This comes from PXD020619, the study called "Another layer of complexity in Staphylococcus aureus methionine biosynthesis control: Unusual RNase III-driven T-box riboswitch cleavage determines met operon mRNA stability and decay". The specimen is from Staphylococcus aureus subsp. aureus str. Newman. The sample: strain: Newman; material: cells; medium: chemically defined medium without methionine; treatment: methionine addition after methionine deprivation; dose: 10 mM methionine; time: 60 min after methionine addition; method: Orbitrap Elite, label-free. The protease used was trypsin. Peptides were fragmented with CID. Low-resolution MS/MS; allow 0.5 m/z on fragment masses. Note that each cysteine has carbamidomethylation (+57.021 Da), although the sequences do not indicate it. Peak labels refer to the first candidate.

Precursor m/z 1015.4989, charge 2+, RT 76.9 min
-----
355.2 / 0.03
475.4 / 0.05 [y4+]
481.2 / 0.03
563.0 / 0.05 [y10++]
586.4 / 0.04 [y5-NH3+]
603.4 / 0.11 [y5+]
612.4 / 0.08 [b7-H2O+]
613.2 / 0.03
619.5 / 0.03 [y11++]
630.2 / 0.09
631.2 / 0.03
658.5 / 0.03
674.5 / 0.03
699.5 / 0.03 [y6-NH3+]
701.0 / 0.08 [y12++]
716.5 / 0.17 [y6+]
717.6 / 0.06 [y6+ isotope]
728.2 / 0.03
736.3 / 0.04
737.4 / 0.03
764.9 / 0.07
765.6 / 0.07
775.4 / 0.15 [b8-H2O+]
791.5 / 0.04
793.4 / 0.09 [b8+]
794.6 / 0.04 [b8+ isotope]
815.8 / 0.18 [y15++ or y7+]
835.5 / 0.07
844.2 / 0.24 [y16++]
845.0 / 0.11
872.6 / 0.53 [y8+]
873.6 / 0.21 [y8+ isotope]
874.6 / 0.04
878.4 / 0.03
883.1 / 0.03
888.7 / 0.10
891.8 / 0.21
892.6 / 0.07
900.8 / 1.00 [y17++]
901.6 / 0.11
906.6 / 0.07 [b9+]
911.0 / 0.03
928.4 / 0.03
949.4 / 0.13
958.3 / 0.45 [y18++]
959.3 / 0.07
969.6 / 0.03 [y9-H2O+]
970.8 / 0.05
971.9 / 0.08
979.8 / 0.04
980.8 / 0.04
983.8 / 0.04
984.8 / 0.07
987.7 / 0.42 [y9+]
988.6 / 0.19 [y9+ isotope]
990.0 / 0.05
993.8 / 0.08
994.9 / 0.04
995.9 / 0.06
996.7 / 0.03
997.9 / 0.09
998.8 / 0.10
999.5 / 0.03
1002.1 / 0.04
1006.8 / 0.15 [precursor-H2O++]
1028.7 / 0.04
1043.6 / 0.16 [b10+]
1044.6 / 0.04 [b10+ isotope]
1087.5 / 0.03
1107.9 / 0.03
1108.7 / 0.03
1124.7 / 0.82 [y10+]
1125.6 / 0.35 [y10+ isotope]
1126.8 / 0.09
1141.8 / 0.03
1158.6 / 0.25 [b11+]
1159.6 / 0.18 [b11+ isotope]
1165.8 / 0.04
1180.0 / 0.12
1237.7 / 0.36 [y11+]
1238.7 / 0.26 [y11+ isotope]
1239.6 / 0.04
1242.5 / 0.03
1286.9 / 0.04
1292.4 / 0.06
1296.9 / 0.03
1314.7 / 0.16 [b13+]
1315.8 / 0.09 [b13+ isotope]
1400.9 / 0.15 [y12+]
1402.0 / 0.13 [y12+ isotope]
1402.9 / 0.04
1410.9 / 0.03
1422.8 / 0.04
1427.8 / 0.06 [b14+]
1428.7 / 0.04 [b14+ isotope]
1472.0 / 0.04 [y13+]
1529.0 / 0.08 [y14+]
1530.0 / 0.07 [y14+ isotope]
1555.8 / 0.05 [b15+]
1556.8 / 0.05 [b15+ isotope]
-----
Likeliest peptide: DDIGTGAYIHDGVIQQATR
Chance of being right: 99%
Modified residues: none; Chemical formula: C86H136N26O31; Calculated monoisotopic mass: 2028.9865 Da; Share of listed intensity explained: 71%; Backbone bonds with an ion: 13 of 18; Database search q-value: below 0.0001; Measured neutral mass: 2028.983 Da; Order not shown by the fragments: G4-T5, G12-V13, Q16-R19